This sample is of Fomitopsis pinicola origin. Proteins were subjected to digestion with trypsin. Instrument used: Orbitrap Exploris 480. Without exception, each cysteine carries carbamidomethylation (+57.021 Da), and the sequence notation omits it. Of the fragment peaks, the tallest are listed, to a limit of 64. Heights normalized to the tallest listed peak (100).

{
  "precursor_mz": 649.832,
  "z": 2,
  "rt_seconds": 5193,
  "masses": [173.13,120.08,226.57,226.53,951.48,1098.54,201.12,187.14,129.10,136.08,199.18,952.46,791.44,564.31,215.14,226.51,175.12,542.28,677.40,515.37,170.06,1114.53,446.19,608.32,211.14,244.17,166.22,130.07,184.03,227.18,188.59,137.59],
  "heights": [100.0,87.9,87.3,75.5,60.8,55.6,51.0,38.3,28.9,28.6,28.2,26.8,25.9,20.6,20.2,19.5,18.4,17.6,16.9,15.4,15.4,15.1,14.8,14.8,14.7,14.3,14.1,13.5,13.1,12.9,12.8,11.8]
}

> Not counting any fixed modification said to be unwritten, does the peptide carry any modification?
No.

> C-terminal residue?
Arginine [R].

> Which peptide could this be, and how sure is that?
SIFCNLEIFR 0.99

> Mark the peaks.
175.12 = y1, 564.31 = y4, 677.40 = y5, 791.44 = y6, 951.48 = y7, 1098.54 = y8, 201.12 = b2, 173.13 = a2, 120.08 = imm(F)

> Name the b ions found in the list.
b2.

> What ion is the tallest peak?
The peak at m/z 173.13 is a2: the first 2 residues (SI), charge 1+, minus CO.

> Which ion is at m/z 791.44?
m/z 791.44 is assigned as y6, that is, the last 6 residues (NLEIFR), charge 1+.